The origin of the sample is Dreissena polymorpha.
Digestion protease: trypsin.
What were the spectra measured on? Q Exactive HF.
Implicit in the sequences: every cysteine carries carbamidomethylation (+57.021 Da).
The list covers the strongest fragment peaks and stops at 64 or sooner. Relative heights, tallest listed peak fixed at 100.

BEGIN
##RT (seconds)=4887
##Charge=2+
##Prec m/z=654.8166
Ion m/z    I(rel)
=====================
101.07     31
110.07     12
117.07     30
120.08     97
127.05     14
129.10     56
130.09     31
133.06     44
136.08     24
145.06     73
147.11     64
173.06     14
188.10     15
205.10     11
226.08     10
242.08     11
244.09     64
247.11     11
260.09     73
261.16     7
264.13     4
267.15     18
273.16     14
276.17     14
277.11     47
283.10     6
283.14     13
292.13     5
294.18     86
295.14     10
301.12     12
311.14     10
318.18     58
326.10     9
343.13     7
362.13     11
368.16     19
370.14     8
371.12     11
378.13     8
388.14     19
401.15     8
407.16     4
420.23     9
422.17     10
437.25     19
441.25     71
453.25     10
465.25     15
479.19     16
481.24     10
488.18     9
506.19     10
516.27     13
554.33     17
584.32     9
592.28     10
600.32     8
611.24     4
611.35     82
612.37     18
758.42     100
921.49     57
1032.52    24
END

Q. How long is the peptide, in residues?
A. A total of 11 residues.

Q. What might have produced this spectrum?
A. SGDQYFGLFFK (high)

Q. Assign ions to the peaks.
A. 147.11 is y(1), 294.18 is y(2), 441.25 is y(3), 554.33 is y(4), 611.35 is y(5), 758.42 is y(6), 921.49 is y(7), 145.06 is b(2), 260.09 is b(3), 388.14 is b(4), 129.10 is y(1)-H2O, 130.09 is y(1)-NH3, 276.17 is y(2)-H2O, 1032.52 is y(8)-NH3, 127.05 is b(2)-H2O, 242.08 is b(3)-H2O, 370.14 is b(4)-H2O, 371.12 is b(4)-NH3, 117.07 is a(2), 173.06 is GD internal, 205.10 is FG internal, 244.09 is DQ internal, 261.16 is LF internal, 264.13 is QY-CO internal, 267.15 is FF-CO internal, 283.14 is YF-CO internal, 292.13 is QY internal, 295.14 is FF internal, 301.12 is GDQ internal, 311.14 is YF internal, 318.18 is FGL internal, 368.16 is YFG internal, 407.16 is DQY internal, 465.25 is FGLF internal, 481.24 is YFGL internal, 101.07 is imm Q, 120.08 is imm F, 136.08 is imm Y

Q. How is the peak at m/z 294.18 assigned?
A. The signal at m/z 294.18 corresponds to y(2), namely the last 2 residues (FK), charge 1+.

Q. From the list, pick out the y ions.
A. y1, y2, y3, y4, y5, y6 and y7.

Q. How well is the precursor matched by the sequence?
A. The error is 0.0 ppm relative to the theoretical m/z of 654.8166.